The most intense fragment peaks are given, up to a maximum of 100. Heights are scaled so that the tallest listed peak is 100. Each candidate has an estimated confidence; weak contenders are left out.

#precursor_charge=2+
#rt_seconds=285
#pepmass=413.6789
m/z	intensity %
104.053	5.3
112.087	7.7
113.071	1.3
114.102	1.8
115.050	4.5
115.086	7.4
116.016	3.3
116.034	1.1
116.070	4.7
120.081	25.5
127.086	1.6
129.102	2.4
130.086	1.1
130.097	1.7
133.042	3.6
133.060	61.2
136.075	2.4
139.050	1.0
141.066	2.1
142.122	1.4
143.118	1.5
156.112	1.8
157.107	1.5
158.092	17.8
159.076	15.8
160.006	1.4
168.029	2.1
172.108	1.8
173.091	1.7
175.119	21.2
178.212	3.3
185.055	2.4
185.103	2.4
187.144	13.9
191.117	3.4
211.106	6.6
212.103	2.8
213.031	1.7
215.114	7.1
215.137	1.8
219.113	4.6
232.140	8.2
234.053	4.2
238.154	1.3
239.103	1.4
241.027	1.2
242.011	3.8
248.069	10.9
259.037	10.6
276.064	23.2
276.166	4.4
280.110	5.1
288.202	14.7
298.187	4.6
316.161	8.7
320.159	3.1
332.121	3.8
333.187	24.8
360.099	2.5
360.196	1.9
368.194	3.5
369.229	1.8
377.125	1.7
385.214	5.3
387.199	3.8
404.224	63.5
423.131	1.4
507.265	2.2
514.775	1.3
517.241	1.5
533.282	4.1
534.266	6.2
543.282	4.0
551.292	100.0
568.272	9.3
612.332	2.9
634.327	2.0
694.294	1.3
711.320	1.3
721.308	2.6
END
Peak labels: 175.12 [y1]; 232.14 [y2]; 333.19 [y3]; 404.22 [y4]; 551.29 [y5]; 711.32 [y6]; 276.06 [b2]; 423.13 [b3]; 157.11 [y1-H2O]; 158.09 [y1-NH3]; 215.11 [y2-NH3]; 316.16 [y3-NH3]; 387.20 [y4-NH3]; 533.28 [y5-H2O]; 534.27 [y5-NH3]; 694.29 [y6-NH3]; 248.07 [a2]; 141.07 [TG-H2O internal]; 159.08 [TG internal]; 173.09 [AT internal]; 191.12 [FA-CO internal]; 219.11 [FA internal]; 320.16 [FAT internal]; 112.09 [imm(R-NH3)]; 120.08 [imm(F)]; 133.04 [imm(C(cam))]
Sequence: DC[Carbamidomethyl]FATGR
Posterior probability: 99%
Elemental formula: C33H51N11O12S
Explained intensity: 61%
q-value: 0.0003

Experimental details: The digestion used trypsin. Instrument | Orbitrap Fusion Lumos.